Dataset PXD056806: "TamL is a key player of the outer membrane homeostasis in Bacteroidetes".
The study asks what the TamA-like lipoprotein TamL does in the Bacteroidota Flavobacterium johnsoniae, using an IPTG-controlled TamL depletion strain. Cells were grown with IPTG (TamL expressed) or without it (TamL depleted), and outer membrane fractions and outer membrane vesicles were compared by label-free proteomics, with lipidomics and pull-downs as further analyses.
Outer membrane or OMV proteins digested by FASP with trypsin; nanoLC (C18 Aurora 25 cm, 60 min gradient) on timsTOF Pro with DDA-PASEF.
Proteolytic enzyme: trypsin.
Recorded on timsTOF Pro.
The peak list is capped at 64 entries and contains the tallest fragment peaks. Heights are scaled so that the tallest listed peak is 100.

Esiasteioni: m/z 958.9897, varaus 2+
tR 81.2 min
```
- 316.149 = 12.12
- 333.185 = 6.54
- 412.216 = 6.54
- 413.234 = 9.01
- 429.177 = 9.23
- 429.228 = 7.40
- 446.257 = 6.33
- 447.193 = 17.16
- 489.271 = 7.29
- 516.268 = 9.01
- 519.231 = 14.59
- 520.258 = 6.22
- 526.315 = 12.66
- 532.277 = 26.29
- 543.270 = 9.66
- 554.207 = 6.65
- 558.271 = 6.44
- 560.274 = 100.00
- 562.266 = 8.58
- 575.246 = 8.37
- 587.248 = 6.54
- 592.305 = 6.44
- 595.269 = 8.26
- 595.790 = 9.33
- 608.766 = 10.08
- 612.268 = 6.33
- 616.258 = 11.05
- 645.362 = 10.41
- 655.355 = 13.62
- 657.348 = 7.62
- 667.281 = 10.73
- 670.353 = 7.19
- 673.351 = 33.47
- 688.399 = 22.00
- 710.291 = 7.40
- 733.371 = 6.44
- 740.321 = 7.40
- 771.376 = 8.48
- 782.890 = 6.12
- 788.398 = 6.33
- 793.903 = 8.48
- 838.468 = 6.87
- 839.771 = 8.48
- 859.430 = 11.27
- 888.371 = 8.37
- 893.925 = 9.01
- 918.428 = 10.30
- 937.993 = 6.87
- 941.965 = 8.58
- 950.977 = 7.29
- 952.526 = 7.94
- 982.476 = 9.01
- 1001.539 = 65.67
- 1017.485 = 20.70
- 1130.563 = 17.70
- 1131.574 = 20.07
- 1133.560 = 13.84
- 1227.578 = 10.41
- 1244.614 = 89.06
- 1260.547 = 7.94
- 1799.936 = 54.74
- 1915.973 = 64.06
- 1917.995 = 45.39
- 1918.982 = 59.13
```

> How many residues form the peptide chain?
Residues: 17.

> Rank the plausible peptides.
1. SLMDLINETPDEILGTR (confident, 98%)

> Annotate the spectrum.
y3: 333.185
y6: 688.399
y9: 1001.539
y10: 1130.563
y11: 1244.614
b4: 447.193
b5: 560.274
b6: 673.351
b9: 1017.485
y11-NH3: 1227.578
y12-H2O++: 670.353
b4-H2O: 429.177
b6-H2O: 655.355
a5: 532.277
a6: 645.362
y10 isotope: 1131.574

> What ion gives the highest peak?
The peak at m/z 560.274 is b5: the first 5 residues (SLMDL), charge 1+.